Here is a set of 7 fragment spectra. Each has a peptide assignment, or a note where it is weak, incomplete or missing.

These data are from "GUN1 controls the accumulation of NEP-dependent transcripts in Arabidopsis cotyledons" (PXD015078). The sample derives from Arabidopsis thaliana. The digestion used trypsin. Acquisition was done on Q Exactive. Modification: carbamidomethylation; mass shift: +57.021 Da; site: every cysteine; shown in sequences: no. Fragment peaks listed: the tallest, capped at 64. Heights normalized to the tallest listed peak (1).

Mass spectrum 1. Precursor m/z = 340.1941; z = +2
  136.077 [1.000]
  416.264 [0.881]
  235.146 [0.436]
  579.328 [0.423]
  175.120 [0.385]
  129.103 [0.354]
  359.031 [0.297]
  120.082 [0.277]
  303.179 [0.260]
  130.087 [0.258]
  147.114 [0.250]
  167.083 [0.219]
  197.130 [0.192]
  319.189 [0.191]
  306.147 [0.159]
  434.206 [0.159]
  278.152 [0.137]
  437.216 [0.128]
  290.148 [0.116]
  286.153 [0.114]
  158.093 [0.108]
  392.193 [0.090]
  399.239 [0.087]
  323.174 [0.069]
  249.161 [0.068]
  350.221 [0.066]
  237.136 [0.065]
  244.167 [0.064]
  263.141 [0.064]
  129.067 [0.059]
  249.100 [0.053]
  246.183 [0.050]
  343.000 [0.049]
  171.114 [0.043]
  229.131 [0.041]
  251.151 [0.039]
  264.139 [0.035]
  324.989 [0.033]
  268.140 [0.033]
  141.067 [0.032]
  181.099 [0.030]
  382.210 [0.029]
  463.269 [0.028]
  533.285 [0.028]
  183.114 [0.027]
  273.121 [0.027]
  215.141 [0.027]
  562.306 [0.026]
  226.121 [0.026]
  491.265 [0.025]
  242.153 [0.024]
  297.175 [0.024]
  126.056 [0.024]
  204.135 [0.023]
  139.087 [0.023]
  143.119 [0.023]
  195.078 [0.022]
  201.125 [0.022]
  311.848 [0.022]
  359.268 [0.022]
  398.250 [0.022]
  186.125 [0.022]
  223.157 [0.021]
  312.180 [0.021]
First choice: unassigned

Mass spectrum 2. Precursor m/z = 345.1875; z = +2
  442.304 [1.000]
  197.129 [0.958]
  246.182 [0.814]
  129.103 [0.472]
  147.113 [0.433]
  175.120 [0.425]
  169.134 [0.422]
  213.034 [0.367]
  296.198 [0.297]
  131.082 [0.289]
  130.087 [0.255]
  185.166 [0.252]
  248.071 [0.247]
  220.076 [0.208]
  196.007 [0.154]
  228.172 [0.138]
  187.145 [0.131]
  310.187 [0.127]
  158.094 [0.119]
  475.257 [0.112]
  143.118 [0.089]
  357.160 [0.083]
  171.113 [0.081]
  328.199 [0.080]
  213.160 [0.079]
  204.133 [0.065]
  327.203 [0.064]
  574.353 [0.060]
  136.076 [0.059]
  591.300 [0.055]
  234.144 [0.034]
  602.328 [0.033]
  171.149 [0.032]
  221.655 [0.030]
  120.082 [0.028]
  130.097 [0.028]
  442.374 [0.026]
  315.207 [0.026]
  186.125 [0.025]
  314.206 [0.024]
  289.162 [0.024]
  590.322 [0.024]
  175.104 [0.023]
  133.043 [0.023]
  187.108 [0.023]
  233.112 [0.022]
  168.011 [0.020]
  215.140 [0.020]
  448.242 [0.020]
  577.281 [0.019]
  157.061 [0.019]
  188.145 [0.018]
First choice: unknown

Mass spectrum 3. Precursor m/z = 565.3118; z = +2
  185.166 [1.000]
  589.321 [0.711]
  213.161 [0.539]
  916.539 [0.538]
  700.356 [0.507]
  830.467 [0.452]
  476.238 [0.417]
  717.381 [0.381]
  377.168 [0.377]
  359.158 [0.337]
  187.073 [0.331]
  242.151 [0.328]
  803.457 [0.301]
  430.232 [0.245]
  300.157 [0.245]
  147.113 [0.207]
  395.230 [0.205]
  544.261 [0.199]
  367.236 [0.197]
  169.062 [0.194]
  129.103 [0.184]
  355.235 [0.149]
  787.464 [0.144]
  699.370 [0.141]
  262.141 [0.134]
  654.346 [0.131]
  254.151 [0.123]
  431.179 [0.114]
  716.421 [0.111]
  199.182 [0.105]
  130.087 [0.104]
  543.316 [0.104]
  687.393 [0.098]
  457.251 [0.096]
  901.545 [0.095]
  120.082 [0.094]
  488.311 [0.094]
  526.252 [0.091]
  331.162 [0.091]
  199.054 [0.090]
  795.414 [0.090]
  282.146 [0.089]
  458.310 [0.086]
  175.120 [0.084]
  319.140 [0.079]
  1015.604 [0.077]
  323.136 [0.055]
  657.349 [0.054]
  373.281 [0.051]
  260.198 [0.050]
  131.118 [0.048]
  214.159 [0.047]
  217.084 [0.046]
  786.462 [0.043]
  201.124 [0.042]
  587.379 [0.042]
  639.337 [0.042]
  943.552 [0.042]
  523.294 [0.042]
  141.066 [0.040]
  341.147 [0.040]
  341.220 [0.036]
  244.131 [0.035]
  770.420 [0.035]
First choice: EGILENDVIK (prob. 90%)
PTMs: none | Monoisotopic mass: 1128.6027 Da | Mass error: +5.7 ppm | Bond coverage: 5 of 9 | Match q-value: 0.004
Fragment ions:
m/z 147.11: y1
m/z 260.20: y2
m/z 717.38: y6
m/z 830.47: y7
m/z 943.55: y8
m/z 187.07: b2
m/z 300.16: b3
m/z 129.10: y1-H2O
m/z 130.09: y1-NH3
m/z 699.37: y6-H2O
m/z 700.36: y6-NH3
m/z 169.06: b2-H2O
m/z 282.15: b3-H2O
m/z 395.23: b4-H2O

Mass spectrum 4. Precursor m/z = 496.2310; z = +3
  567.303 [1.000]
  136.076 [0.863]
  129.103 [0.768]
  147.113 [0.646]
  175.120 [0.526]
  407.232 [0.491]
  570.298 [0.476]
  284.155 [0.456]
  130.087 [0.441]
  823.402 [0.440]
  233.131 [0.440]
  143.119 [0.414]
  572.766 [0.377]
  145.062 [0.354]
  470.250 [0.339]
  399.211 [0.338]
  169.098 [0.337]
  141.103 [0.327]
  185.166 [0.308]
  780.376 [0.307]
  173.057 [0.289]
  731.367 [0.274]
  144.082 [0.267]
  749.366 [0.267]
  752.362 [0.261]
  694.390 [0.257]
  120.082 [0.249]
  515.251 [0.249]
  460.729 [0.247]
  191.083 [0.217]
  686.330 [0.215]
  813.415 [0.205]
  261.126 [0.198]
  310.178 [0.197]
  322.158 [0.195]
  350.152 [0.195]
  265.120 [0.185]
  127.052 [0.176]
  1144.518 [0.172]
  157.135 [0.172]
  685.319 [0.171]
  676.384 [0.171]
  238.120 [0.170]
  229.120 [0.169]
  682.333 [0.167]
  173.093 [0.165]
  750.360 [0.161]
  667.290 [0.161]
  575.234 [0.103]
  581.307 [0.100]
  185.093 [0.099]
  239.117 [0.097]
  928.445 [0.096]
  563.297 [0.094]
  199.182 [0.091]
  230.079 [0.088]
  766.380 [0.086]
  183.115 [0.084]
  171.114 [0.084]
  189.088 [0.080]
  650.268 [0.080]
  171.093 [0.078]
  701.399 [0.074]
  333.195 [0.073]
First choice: unidentified

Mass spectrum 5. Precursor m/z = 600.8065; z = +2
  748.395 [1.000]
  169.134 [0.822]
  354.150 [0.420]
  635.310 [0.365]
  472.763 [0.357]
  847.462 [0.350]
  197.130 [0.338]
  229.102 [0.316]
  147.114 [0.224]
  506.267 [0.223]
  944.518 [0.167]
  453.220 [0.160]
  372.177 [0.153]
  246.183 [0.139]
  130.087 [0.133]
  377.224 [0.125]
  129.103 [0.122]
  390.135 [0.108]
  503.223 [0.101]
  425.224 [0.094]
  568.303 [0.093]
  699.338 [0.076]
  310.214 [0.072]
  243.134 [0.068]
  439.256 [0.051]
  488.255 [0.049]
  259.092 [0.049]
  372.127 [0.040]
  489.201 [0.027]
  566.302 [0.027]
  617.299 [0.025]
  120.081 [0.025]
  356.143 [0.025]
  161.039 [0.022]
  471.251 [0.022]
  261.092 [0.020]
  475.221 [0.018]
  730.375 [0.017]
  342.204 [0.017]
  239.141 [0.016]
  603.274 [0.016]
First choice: unknown

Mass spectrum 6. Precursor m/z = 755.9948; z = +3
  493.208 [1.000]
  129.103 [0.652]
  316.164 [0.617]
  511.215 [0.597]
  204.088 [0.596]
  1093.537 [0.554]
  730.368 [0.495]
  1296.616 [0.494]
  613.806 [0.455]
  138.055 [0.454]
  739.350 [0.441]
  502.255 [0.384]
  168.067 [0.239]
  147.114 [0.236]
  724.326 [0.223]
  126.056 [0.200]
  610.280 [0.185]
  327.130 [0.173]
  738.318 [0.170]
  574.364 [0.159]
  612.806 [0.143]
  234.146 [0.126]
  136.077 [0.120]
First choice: unknown

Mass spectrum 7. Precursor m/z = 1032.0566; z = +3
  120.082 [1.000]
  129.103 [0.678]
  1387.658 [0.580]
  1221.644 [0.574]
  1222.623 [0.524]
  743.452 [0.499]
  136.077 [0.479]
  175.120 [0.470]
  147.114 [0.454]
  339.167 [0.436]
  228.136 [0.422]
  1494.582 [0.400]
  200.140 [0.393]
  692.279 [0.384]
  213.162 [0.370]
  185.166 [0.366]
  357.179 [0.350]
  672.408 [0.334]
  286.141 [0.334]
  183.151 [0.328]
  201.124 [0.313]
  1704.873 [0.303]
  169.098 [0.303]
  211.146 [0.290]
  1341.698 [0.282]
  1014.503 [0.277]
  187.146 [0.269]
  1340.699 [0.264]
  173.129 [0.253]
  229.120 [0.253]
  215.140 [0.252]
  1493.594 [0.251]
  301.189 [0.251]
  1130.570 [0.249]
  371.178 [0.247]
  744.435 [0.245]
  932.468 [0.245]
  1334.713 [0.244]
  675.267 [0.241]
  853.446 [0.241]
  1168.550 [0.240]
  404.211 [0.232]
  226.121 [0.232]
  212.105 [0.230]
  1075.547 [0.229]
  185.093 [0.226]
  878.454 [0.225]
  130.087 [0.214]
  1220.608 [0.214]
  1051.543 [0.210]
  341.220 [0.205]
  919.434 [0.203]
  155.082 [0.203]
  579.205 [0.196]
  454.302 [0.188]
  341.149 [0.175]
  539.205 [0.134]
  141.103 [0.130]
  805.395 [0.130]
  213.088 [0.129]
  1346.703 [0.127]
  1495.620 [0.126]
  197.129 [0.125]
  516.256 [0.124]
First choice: none found